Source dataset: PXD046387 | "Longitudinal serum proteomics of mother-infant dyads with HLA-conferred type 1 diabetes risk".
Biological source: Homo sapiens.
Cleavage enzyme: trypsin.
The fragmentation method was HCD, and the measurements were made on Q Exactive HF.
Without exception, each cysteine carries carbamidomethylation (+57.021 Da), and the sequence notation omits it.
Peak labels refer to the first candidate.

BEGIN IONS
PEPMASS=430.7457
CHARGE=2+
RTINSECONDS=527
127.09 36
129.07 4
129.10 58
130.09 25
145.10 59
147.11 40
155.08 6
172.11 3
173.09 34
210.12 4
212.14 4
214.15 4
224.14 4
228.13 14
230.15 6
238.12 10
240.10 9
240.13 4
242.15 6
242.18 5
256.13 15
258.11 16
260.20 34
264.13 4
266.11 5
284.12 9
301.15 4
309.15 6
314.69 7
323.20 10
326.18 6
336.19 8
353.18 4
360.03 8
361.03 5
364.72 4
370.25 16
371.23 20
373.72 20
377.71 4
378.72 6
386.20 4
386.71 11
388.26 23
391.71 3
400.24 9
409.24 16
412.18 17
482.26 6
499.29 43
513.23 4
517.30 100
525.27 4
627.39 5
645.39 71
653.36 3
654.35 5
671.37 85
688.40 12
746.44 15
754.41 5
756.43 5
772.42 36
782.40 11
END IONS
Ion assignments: nothing assigned
Proposed peptides: no peptide assigned
Observed mass: 859.477 Da